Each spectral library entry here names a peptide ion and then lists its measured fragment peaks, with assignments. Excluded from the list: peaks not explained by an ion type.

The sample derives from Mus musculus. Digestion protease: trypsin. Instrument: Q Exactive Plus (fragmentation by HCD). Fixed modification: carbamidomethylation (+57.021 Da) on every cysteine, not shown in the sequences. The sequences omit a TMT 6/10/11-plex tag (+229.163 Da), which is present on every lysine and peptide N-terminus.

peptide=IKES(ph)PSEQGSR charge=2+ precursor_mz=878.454
(175.119 7) [y1]
(230.170 9) [cleaved tag]
(315.264 1) [a1]
(319.173 2) [y3]
(343.258 1) [b1]
(447.232 4) [y4]
(700.515 2) [b2]
(760.358 15) [y7]
(829.463 100) [prec-H3PO4++]
(869.461 4) [prec-H2O++]
(869.950 4) [prec-NH3++]
(898.577 13) [b4-H3PO4]
(958.424 1) [y9-H3PO4]
(1211.694 1) [b7-H3PO4]
Est. probability: 99%

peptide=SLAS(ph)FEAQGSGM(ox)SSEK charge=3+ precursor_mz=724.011
(101.071 25) [imm. Q]
(102.055 35) [imm. E]
(120.081 40) [imm. F]
(230.170 100) [cleaved tag]
(257.125 6) [internal AQG]
(317.202 10) [b1]
(349.118 7) [internal GSGM(ox)]
(376.276 91) [y1]
(430.290 15) [b2]
(473.329 14) [a3]
(487.306 6) [y2-H2O]
(501.325 17) [b3]
(505.318 45) [y2]
(569.269 9) [y9-H2O++]
(570.347 26) [b4-H3PO4]
(574.339 6) [y3-H2O]
(592.352 61) [y3]
(661.378 13) [y4-H2O]
(679.383 85) [y4]
(717.414 41) [b5-H3PO4]
(762.419 16) [y5-CH4SO]
(819.445 24) [y6-CH4SO]
(826.425 15) [y5]
(846.457 67) [b6-H3PO4]
(883.438 15) [y6]
(906.471 14) [y7-CH4SO]
(917.495 38) [b7-H3PO4]
(944.431 20) [b6]
(963.497 26) [y8-CH4SO]
(1015.468 10) [b7]
(1027.494 18) [y8]
(1045.555 18) [b8-H3PO4]
(1102.579 9) [b9-H3PO4]
(1143.526 6) [b8]
(1189.605 7) [b10-H3PO4]
Est. probability: 99%